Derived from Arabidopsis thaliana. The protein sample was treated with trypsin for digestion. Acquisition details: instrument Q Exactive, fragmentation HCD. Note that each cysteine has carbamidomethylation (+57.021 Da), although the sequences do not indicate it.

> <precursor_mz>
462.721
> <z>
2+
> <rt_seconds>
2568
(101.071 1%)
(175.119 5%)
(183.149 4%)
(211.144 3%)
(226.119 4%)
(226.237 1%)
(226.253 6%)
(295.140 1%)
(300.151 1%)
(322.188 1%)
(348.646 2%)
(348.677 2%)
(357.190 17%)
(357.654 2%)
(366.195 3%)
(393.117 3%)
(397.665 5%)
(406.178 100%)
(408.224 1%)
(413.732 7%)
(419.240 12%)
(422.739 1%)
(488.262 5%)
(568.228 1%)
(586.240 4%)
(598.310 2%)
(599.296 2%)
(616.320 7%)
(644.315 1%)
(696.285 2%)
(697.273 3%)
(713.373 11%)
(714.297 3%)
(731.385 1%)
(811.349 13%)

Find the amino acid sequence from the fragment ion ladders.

The precursor at m/z 462.721, charge 2+, has a neutral mass of 923.427 Da.

Take water plus a proton (19.018) as the start and read the y series from the C-terminus:
y1 175.119: +156.101 = R
y2 322.188: +147.069 = F
y3 419.240: +97.052 = P
y4 586.240: +167.000 = S(+79.97)
y5 714.297: +128.057 = Q
y6 811.349: +97.052 = P
Mass difference, last y ion to MH+: 113.09 = L/I

The matched sequence, IPQS(ph)PFR, has a theoretical mass of 923.427 Da. The masses do not tell L from I, so that choice is not read from the ladders.

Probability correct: 99%
Peaks accounted for: imm. Q at 101.071, y1 at 175.119, a2 at 183.149, b2 at 211.144, internal PQ at 226.119, y2 at 322.188, y5-18^2 at 348.646, y6-98^2 at 357.190, y5^2 at 357.654, internal PQS(ph) at 393.117, y6-17^2 at 397.665, y6^2 at 406.178, b4-98 at 408.224, parent-98^2 at 413.732, y3 at 419.240, y4-98 at 488.262, y4-18 at 568.228, y4 at 586.240, y5-98 at 616.320, y5-18 at 696.285, y5-17 at 697.273, y6-98 at 713.373, y5 at 714.297, y6 at 811.349